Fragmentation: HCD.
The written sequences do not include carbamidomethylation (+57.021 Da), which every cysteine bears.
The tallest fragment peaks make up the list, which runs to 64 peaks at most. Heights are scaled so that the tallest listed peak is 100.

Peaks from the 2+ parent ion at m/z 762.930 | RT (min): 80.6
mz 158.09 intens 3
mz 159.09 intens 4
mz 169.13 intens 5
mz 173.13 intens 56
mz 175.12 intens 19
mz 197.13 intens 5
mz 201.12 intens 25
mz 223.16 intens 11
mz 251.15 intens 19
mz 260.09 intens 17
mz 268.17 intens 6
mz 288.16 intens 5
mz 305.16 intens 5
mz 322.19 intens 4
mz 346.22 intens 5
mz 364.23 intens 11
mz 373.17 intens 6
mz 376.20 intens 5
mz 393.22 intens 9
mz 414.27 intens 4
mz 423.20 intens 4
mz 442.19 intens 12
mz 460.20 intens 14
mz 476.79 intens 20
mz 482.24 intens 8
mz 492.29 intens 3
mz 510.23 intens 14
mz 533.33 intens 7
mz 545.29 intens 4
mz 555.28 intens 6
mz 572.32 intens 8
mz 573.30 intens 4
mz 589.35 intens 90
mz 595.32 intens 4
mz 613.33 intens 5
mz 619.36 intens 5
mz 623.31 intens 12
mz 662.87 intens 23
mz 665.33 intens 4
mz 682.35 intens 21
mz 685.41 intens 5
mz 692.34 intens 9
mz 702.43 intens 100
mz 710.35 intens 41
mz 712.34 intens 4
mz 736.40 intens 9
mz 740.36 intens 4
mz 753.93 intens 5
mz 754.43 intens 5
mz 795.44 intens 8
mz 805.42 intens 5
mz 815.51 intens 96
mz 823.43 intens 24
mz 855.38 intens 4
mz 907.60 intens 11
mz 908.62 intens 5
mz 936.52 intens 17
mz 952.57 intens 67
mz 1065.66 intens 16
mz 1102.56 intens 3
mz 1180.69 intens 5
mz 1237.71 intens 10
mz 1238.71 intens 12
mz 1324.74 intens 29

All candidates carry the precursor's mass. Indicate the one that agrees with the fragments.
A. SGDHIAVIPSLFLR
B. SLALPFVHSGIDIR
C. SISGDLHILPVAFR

Which one? C, SISGDLHILPVAFR. Matched ions (b and y): 3 for A, 4 for B and 22 for C.

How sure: 99%
Explained peaks: y1-NH3 158.09 | PV-CO internal 169.13 | a2 173.13 | y1 175.12 | PV internal 197.13 | b2 201.12 | LH-CO internal 223.16 | LH internal 251.15 | SGD internal 260.09 | PVA internal 268.17 | b3 288.16 | y2-NH3 305.16 | y2 322.19 | LHI internal 364.23 | ISGD internal 373.17 | y3-NH3 376.20 | y3 393.22 | GDLH internal 423.20 | b5-H2O 442.19 | b5 460.20 | y8 2+ 476.79 | y4 492.29 | y9 2+ 533.33 | b6-H2O 555.28 | y5-NH3 572.32 | y5 589.35 | y11 2+ 619.36 | y12 2+ 662.87 | a7 682.35 | y6-NH3 685.41 | b7-H2O 692.34 | y6 702.43 | b7 710.35 | p-H2O 2+ 753.93 | p-H2O 2+ M+1 754.43 | a8 795.44 | b8-H2O 805.42 | y7 815.51 | b8 823.43 | b9 936.52 | y8 952.57 | y9 1065.66 | y10 1180.69 | y11 1237.71 | y11 M+1 1238.71 | y12 1324.74